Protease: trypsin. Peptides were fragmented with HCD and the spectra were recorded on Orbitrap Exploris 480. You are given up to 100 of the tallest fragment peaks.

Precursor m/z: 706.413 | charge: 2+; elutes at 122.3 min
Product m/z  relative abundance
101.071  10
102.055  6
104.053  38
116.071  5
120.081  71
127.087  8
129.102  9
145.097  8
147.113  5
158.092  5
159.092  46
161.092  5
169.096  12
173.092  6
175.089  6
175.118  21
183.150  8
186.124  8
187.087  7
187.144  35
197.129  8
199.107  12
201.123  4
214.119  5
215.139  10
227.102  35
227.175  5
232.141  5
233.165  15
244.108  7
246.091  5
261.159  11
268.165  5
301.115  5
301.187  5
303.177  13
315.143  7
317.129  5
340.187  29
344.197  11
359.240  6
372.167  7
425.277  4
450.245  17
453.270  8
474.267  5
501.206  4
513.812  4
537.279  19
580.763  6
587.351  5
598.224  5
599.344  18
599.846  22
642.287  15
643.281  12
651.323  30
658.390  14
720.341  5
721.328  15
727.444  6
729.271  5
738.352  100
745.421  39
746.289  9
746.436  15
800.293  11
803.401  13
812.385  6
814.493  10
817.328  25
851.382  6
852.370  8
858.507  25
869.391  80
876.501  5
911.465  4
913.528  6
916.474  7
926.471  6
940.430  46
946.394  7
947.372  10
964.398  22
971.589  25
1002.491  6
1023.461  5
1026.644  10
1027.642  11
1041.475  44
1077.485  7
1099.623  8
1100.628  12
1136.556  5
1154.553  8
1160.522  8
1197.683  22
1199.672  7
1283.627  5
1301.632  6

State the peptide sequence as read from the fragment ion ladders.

Precursor (2+) at m/z 706.413: neutral mass 1410.811 Da.

For the y series, read from the C-terminus and start from water plus a proton (19.018):
y1 175.118: +156.100 = R
y3 359.240: +184.122 = possibly A + L/I
y4 474.267: +115.027 = D
y5 587.351: +113.084 = L/I
y6 658.390: +71.039 = A
y7 745.421: +87.031 = S
y8 858.507: +113.086 = L/I
y9 971.589: +113.082 = L/I
y10 1100.628: +129.039 = E
y11 1197.683: +97.055 = P
The last y ion falls 214.14 short of MH+, which corresponds to possibly L/I + T

The steps fix {214.14}PELLSALD{184.122}R, where a mass stands for residues that they leave open. Mass does not tell L from I, so L stands for either.

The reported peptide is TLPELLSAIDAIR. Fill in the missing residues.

TL weighs 214.132, for the gap of 214.14.
AI weighs 184.121, for the gap of 184.122.
Peptide mass: 1410.808 Da (calculated).

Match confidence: secure
Peak assignments: y7 (745.42) | a2 (187.14) | y9 (971.59) | y8 (858.51) | y11 (1197.68) | y11(2+) 13C (599.85) | y1 (175.12) | y11(2+) (599.34) | y6 (658.39) | y10 (1100.63) | b2 (215.14) | b2-H2O (197.13) | y3 (359.24) | imm. E (102.06) | y5 (587.35) | y1-NH3 (158.09) | y4 (474.27)
Further peaks fit a co-eluting peptide: AGWGENMAFLTAMSNSFGAR (3+), giving y3 (303.18) | b3 (315.14) | b4 (372.17) | y4 (450.25) | b5 (501.21) | y5 (537.28) | y6 (651.32) | y7 (738.35) | b7 (746.29) | b8 (817.33) | y8 (869.39) | y9 (940.43) | b9 (964.40) | y10 (1041.48) | b10 (1077.49) | y12 (1301.63)